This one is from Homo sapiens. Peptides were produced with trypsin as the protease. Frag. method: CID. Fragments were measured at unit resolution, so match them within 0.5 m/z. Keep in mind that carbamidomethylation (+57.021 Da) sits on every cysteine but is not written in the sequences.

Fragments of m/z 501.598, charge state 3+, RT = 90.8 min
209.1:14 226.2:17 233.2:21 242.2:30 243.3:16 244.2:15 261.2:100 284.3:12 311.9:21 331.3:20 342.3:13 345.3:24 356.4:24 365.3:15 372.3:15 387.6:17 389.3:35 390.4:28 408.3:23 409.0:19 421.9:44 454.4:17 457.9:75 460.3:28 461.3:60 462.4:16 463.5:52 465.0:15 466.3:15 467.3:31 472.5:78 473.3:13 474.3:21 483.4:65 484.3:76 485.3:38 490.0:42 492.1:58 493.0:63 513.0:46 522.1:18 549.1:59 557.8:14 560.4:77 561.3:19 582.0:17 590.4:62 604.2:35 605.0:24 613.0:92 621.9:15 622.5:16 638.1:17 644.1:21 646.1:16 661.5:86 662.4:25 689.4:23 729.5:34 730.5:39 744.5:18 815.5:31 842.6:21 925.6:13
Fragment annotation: y4 (461.3); y5 +V (560.4); y6 +T (661.5); y6^2+ (331.3); y12^2+ (621.9); b2 +FL (261.2); b3 +Q (389.3); b4 +A (460.3); b7 +PGD (729.5); b7^2+ (365.3); b8 +L (842.6); b8^2+ (421.9); b9^2+ +T (472.5); b10^2+ +V (522.1); b7-H2O^2+ (356.4); b9-H2O^2+ (463.5); b10-H2O^2+ (513.0); a2 (233.2); y4 isotope (462.4); y5 isotope (561.3); y6 isotope (662.4)
Shortlist: {"FLQAPGDLTVQEGK": 0.99}
Modified residues: none; Molecular formula: C67H107N17O22; Source protein: Palladin (PALLD, Q8WX93); Location: 1137-1150; Precursor neutral mass: 1501.772 Da; Specificity: one end was not made by the enzyme